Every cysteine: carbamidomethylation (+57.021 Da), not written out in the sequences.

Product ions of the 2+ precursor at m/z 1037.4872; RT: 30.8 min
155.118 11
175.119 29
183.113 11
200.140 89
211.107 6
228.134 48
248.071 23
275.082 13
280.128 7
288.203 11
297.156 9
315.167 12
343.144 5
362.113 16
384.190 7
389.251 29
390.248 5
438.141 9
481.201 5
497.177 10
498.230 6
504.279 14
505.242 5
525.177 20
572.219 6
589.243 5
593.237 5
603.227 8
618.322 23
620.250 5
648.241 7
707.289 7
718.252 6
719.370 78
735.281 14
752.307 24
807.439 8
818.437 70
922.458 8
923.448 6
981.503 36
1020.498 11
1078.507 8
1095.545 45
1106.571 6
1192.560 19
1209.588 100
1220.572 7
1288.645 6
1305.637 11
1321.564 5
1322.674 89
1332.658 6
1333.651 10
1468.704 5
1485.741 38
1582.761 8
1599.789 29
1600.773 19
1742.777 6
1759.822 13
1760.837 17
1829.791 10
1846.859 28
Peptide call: NISCNYLNNYVTNDTLR
ID confidence: secure
Not ruled out: none
Molecular formula: C87H136N26O31S | Calculated mass: 2072.9586 Da | Intensity explained: 82% | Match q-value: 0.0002 | Order taken from the database: N1-I2
Fragment matches: 175.119 y1; 200.140 a2; 211.107 b2-NH3; 228.134 b2; 248.071 SC internal; 275.082 CN internal; 288.203 y2; 297.156 b3-H2O; 315.167 b3; 362.113 SCN internal; 389.251 y3; 504.279 y4; 505.242 NYLN internal; 525.177 SCNY internal; 572.219 b5-NH3; 589.243 b5; 618.322 y5; 719.370 y6; 735.281 b6-NH3; 752.307 b6; 818.437 y7; 981.503 y8; 1078.507 y9-NH3; 1095.545 y9; 1192.560 y10-NH3; 1209.588 y10; 1305.637 y11-NH3; 1322.674 y11; 1468.704 y12-NH3; 1485.741 y12; 1582.761 y13-NH3; 1599.789 y13; 1742.777 y14-NH3; 1759.822 y14; 1760.837 y14+i; 1846.859 y15

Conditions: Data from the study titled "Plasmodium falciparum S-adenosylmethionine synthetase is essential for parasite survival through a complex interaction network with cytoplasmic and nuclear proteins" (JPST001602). The study characterises S-adenosylmethionine synthetase (PfSAMS) of Plasmodium falciparum with a conditional knockdown and proximity-dependent biotin identification (BioID). Parasite lines expressing PfSAMS fused to GFP-BirA were biotin-labelled, and biotinylated proteins from schizonts or gametocytes were enriched on streptavidin and compared with controls to define the PfSAMS interaction network. Peptides were generated by digestion with trypsin. MS2 fragmentation method: HCD.